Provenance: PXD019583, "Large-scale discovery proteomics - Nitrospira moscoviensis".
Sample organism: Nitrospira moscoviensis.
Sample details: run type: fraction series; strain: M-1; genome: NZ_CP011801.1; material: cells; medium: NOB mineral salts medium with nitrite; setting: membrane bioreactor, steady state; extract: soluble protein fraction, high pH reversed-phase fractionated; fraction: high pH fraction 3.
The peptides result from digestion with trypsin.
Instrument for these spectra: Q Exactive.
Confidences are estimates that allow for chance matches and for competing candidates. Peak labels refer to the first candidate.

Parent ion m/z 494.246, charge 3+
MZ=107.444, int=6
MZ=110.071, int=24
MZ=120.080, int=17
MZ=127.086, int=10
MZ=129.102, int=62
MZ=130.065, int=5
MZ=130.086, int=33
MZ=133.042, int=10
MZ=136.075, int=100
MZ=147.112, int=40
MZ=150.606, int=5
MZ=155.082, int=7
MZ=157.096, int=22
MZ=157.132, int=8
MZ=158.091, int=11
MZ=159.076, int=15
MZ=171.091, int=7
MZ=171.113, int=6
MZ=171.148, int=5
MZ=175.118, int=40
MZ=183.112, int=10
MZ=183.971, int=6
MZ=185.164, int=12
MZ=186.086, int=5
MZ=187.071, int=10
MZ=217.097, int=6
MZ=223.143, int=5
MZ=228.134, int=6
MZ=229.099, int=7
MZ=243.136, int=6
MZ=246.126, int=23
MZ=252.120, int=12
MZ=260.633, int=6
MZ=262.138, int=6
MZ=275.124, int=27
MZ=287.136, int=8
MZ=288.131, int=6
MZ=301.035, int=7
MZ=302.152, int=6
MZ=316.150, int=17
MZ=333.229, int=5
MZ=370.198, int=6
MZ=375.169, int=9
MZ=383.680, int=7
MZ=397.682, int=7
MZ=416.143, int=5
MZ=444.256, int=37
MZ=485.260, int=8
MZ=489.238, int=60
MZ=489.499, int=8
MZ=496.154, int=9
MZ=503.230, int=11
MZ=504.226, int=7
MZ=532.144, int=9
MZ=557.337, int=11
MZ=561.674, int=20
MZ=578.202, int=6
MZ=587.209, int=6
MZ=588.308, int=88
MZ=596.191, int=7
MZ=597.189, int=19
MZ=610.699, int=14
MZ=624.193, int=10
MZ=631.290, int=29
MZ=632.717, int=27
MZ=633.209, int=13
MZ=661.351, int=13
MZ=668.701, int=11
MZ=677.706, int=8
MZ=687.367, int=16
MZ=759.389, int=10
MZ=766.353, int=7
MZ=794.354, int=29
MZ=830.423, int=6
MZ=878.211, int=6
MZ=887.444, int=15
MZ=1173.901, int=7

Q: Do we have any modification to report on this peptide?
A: No reportable modification.

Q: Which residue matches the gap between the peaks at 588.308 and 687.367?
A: The gap is 99.059, which matches valine (V), residue mass 99.068.

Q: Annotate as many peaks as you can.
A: 175.118 is y1, 489.238 is y4, 588.308 is y5, 687.367 is y6, 275.124 is b2, 503.230 is b4, 252.120 is b4++, 631.290 is b5, 316.150 is b5++, 794.354 is b6, 397.682 is b6++, 158.091 is y1-NH3, 287.136 is y2-NH3, 370.198 is b3-H2O, 129.102 is int VG-CO, 157.096 is int VG, 186.086 is int GQ, 110.071 is imm. H, 136.075 is imm. Y

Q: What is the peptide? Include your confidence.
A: HHLDQYVVGQER (0.99)

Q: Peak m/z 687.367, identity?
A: For m/z 687.367, the assignment is y6: the last 6 residues (VVGQER), charge 1+.

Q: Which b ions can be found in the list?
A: b2, b4, b5 and b6.

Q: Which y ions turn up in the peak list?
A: y1, y4, y5 and y6.